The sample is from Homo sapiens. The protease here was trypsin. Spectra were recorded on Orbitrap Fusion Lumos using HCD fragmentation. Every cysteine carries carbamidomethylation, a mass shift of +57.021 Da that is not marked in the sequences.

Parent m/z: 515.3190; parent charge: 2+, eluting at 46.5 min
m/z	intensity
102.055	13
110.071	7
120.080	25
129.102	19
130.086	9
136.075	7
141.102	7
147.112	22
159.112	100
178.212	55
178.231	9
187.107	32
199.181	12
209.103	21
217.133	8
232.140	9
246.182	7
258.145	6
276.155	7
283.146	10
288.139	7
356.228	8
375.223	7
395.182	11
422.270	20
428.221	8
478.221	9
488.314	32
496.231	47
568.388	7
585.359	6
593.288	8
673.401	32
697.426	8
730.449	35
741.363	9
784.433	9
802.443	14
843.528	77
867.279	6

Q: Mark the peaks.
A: 147.112 y1; 276.155 y2; 375.223 y3; 730.449 y5; 843.528 y6; 422.270 y6^2; 187.107 b2; 129.102 y1-H2O; 130.086 y1-NH3; 258.145 y2-H2O; 159.112 a2; 356.228 internal LK(+114.04); 102.055 imm E

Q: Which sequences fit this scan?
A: SVLK(+114.04)IVEK - 0.99